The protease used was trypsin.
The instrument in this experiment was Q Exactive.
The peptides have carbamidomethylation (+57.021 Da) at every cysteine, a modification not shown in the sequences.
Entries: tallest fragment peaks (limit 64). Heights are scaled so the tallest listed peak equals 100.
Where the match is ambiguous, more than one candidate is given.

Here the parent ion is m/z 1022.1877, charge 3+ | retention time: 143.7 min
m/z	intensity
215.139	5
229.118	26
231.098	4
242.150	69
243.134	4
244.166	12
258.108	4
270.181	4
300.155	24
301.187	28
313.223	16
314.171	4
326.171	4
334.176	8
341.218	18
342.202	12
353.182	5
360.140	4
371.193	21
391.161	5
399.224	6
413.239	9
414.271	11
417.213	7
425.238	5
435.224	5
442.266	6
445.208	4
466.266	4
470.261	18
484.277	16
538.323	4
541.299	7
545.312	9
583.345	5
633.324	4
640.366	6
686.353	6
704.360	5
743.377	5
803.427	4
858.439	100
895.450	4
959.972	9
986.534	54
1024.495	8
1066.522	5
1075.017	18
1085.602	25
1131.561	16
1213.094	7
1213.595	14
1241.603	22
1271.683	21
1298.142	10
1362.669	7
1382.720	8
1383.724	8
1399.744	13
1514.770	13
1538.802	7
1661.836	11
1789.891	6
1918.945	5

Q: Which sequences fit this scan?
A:
#1 AVAVELGYLTEEQFDQWVKPSEMLGPK (confidence 99%)

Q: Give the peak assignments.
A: y2 (244.17), y3 (301.19), y4 (414.27), y5 (545.31), y8 (858.44), y9 (986.53), y10 (1085.60), y11 (1271.68), y12 (1399.74), y13 (1514.77), y14 (1661.84), y15 (1789.89), y15++ (895.45), y16 (1918.95), y16++ (959.97), y17++ (1024.50), y18++ (1075.02), y19++ (1131.56), y20++ (1213.09), y21++ (1241.60), y22++ (1298.14), y23++ (1362.67), b3 (242.15), b4 (341.22), b5 (470.26), b6 (583.35), b7 (640.37), b8 (803.43), y7-H2O (743.38), y12-NH3 (1382.72), a4 (313.22), a5 (442.27), int(LT) (215.14), int(VE) (229.12), int(TE) (231.10), int(EL) (243.13), int(EQ) (258.11), int(VAV) (270.18), int(AVE) (300.16), int(LGY) (334.18), int(VEL) (342.20), int(TEE) (360.14), int(QFD) (391.16), int(VAVE) (399.22), int(AVEL) (413.24), int(GYLT) (435.22), y20++ 13C (1213.60), y12-NH3 13C (1383.72)